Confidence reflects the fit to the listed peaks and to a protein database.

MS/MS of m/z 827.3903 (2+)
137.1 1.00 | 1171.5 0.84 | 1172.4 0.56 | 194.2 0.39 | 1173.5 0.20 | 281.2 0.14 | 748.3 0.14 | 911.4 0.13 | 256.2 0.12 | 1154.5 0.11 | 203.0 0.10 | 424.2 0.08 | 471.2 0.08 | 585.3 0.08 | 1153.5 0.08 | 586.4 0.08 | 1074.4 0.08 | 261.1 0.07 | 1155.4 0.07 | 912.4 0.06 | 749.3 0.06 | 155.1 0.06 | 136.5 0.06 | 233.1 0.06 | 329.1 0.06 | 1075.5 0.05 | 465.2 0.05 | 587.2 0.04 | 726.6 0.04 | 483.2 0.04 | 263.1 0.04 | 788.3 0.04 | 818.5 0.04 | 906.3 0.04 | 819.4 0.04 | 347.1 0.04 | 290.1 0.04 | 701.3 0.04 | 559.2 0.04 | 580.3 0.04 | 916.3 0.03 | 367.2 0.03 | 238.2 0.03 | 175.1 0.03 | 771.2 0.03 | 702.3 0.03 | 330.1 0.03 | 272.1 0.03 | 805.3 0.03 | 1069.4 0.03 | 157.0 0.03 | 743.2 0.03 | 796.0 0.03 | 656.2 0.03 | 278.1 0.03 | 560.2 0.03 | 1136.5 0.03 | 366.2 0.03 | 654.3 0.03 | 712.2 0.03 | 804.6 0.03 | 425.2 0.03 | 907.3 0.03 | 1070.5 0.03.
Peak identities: 137.1 is y1-H2O, 155.1 is y1, 175.1 is a2, 203.0 is b2, 238.2 is y2-H2O, 256.2 is y2, 272.1 is b3-H2O, 290.1 is b3, 329.1 is b4-H2O, 347.1 is b4, 366.2 is y3-H2O, 367.2 is y3-NH3, 465.2 is b5-H2O, 471.2 is y4, 483.2 is b5, 580.3 is b6, 585.3 is y5, 654.3 is y10++, 743.2 is b7, 748.3 is y6, 749.3 is y6 iso1, 906.3 is b8, 907.3 is b8 iso1, 911.4 is y7, 912.4 is y7 iso1, 1069.4 is b9, 1070.5 is b9 iso1, 1074.4 is y8, 1075.5 is y8 iso1, 1153.5 is y9-H2O, 1154.5 is y9-NH3, 1155.4 is y9-NH3 iso1, 1171.5 is y9, 1172.4 is y9 iso1
Interpretation: SDSGK[+8.0142]PYYYNSQTK[+8.0142]
Assignment confidence: 99%
PTMs: a heavy SILAC label on K5 and a heavy SILAC label on K14 | Elemental formula: C60[13C]12H104N14[15N]4O26 | Backbone bonds with an ion: 11 of 13 | Precursor neutral mass: 1652.766 Da | Order not fixed by the main ion series: S1-D2, S11-Q12

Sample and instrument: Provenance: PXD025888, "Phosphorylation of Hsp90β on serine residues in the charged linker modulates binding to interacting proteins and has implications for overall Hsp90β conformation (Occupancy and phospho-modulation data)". Source organism: Homo sapiens. Mass spectrometer: Orbitrap Fusion. Expect fragment mass errors of up to 0.5 m/z.